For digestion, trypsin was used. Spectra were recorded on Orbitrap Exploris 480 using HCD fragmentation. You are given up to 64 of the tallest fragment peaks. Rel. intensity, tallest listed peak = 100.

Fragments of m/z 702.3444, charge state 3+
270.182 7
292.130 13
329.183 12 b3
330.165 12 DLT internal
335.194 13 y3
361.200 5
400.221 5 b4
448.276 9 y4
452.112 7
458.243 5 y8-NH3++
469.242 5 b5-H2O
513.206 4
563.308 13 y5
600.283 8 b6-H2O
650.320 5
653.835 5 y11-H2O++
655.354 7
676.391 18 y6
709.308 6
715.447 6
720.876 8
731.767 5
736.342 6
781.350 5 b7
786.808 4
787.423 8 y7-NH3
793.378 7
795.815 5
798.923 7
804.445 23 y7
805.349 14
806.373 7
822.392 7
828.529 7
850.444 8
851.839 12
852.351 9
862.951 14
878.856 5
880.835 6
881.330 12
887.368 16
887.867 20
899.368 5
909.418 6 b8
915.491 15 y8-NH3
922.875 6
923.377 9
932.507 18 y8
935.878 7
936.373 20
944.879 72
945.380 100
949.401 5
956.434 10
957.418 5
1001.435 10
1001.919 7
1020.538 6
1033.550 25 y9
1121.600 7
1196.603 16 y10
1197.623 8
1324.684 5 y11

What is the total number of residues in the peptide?
It has 18 residues.

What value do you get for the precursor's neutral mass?
That works out to 2104.011 Da: (m/z − 1.00728) × 3.

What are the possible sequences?
SLQASMYQYTQQLDLTSK (near certain)

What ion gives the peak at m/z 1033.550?
Peak at m/z 1033.550, assigned y9: the last 9 residues (TQQLDLTSK), charge 1+.